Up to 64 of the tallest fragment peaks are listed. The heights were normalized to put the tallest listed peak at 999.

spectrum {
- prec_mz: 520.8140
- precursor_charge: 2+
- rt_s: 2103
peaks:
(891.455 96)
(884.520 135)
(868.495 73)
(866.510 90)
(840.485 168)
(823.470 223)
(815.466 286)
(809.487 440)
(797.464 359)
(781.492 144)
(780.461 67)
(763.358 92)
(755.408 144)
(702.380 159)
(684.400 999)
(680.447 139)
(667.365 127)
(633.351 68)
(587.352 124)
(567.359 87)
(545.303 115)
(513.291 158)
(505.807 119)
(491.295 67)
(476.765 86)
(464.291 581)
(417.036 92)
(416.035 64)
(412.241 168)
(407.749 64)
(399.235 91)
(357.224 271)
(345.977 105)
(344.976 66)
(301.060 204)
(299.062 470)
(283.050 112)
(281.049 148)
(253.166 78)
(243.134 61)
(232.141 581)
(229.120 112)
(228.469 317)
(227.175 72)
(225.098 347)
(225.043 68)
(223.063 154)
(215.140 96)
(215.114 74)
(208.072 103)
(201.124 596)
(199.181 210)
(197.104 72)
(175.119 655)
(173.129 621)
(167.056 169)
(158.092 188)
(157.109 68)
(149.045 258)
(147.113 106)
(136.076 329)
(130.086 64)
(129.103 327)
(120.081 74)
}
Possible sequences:
  SIRPLLEGR	confident, 99%
Mods: none
Elemental formula: C45H81N15O13
Calculated mass: 1039.6138 Da
Mass error: -0.4 ppm
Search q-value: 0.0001
Protein: ATP-dependent RNA helicase DDX18 (DDX18, Q9NVP1)
Protein positions: 209-217
Organism: Homo sapiens
Measured neutral mass: 1039.613 Da
Order taken from the database: S1-I2
Interpreted peaks: 157.109 y1-H2O | 158.092 y1-NH3 | 173.129 a2 | 175.119 y1 | 199.181 internal-LL-CO | 201.124 b2 | 215.114 y2-NH3 | 215.140 internal-LE-CO | 227.175 internal-LL | 232.141 y2 | 243.134 internal-LE | 357.224 b3 | 412.241 y7-NH3++ | 567.359 b5 | 587.352 y5 | 680.447 b6 | 684.400 y6 | 781.492 a7 | 809.487 b7 | 823.470 y7-NH3 | 866.510 b8

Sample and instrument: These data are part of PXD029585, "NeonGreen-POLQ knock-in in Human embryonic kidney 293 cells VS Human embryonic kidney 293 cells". The sample was sourced from Homo sapiens. Sample conditions: strain: HEK-293T; material: nuclear extract; extract: mNeonGreen-Trap immunoprecipitation. Protein cleavage by trypsin. MS instrument: Orbitrap Exploris 480 | fragmentation: HCD.